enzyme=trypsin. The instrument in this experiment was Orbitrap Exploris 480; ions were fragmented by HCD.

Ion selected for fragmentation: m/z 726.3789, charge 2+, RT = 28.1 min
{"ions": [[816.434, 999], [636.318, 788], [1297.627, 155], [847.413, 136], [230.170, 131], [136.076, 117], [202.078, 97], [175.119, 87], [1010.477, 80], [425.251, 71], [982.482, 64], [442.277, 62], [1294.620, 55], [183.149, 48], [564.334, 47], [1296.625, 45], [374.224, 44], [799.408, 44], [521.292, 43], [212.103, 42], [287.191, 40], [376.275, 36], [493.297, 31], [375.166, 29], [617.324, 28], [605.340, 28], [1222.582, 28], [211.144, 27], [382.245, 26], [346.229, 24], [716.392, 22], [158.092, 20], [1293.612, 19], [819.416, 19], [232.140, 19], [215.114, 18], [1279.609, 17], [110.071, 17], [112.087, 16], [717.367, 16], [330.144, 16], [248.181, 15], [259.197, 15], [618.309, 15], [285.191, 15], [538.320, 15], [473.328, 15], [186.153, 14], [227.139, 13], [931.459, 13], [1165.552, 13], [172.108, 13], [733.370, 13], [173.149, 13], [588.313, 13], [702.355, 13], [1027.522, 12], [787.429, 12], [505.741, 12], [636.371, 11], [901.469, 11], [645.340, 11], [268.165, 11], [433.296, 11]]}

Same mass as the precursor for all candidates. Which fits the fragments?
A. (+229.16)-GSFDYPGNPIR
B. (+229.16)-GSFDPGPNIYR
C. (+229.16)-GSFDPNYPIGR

(+229.16)-GSFDPNYPIGR, choice C. Matched b and y ions: 8 for A, 9 for B and 14 for C.

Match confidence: 99%
Identified fragments: 112.087 [R-NH3 immonium], 136.076 [Y immonium], 158.092 [y1-NH3], 175.119 [y1], 183.149 [PI-CO internal], 211.144 [PI internal], 212.103 [PN internal], 215.114 [y2-NH3], 230.170 [intact tag], 232.140 [y2], 259.197 [a1], 268.165 [PIG internal], 287.191 [b1], 346.229 [a2], 374.224 [b2], 375.166 [PNY internal], 425.251 [y4-NH3], 442.277 [y4], 493.297 [a3], 521.292 [b3], 588.313 [y5-NH3], 605.340 [y5], 618.309 [b4-H2O], 636.318 [b4], 702.355 [y6-NH3], 717.367 [precursor-H2O²⁺], 733.370 [b5], 799.408 [y7-NH3], 816.434 [y7], 819.416 [a6], 847.413 [b6], 931.459 [y8], 982.482 [a7], 1010.477 [b7], 1165.552 [y10]